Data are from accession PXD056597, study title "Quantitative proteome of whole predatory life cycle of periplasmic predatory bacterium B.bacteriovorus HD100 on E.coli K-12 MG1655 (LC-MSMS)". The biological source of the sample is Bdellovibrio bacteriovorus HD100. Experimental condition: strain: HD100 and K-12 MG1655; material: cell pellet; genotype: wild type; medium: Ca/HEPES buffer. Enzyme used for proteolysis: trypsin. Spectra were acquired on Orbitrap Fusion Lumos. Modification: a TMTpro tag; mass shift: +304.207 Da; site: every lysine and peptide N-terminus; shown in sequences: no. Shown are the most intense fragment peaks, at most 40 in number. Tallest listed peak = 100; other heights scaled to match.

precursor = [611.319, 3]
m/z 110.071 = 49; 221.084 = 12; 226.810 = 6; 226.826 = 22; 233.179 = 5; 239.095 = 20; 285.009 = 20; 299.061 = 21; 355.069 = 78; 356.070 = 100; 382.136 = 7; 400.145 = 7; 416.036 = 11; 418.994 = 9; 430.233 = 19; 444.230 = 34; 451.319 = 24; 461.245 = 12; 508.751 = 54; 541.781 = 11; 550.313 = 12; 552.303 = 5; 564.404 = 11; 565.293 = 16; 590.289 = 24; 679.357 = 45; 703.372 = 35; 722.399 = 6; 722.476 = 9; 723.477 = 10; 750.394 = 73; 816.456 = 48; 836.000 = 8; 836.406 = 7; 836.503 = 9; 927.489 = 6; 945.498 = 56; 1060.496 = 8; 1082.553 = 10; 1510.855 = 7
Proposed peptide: SSAEAHELIESAQR (confidence 99%)
Modified residues: only the fixed ones | Elemental formula: C70[13C]7H127N21[15N]2O28 | Theoretical neutral mass: 1830.9396 Da | Intensity explained: 53% | Backbone bonds with an ion: 8 of 13 | Taxon: Bdellovibrio bacteriovorus | Measured neutral mass: 1830.935 Da
Annotated peaks: 750.39: b_5; 945.50: y_8; 508.75: b_7^2+; 110.07: Imm-H; 816.46: y_7; 679.36: b_4; 703.37: y_6; 444.23: b_6^2+; 590.29: y_5; 565.29: b_8^2+; 550.31: b_3; 461.25: y_4; 541.78: y_9^2+; 1082.55: y_9; 927.49: y_8-18; 722.40: a_5